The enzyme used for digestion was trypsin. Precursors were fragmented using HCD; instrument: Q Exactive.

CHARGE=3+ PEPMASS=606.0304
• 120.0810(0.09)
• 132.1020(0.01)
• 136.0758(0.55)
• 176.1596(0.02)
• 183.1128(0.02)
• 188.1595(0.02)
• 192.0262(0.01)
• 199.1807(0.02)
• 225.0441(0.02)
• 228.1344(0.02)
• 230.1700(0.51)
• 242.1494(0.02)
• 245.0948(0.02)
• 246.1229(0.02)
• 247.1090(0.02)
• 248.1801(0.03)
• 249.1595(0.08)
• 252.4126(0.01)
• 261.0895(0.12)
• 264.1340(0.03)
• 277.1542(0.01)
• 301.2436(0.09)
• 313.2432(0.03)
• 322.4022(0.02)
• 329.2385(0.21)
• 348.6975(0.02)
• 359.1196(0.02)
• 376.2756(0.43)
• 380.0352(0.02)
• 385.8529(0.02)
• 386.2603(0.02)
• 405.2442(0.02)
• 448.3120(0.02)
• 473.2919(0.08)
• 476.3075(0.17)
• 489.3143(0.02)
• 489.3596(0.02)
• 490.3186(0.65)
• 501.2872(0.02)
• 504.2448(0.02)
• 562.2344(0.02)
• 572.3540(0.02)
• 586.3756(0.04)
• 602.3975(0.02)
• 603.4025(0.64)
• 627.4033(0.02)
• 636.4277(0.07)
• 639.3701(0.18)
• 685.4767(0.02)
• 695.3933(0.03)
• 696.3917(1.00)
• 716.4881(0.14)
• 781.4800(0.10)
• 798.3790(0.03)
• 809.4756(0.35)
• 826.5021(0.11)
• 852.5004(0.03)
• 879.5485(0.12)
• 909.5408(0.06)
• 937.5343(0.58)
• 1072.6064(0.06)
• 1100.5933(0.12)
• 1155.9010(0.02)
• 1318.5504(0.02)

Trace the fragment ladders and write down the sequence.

Charge 3+ and m/z 606.0304 put the neutral mass of the precursor at 1815.069 Da.

y series, read from the C-terminus, starting from water plus a proton (19.018):
y1 376.2756: +357.2578 = K(+229.16)
y2 490.3186: +114.0430 = N
y3 603.4025: +113.0839 = L/I
y4 716.4881: +113.0856 = L/I
y5 879.5485: +163.0604 = Y
MH+ - last y ion: 936.53 = a gap that this step does not resolve

b series, reading in from the N-terminus, initial value a proton (1.007):
b1 329.2385: +328.2312 = V with the terminal +229.16
b2 476.3075: +147.0690 = F
b3 639.3701: +163.0626 = Y
b4 696.3917: +57.0216 = G
b5 809.4756: +113.0839 = L/I
b6 937.5343: +128.0587 = Q
b7 1100.5933: +163.0590 = Y

The peptide that matches is [+229.1629]-VFYGLQYILNK[+229.1629], with a calculated mass of 1815.070 Da. The masses do not tell L from I, so that choice is not read from the ladders.

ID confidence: 0.99
Fragment assignments: imm(F) = 120.0810; imm(Y) = 136.0758; int(LN) = 228.1344; tag ion = 230.1700; int(LQ) = 242.1494; int(YI-CO) = 249.1595; int(YI) = 277.1542; a1 = 301.2436; b1 = 329.2385; y1 = 376.2756; a2 = 448.3120; y2-NH3 = 473.2919; b2 = 476.3075; y2 = 490.3186; y3-NH3 = 586.3756; y3 = 603.4025; b3 = 639.3701; b4 = 696.3917; y4 = 716.4881; a5 = 781.4800; b5 = 809.4756; y5 = 879.5485; a6 = 909.5408; b6 = 937.5343; a7 = 1072.6064; b7 = 1100.5933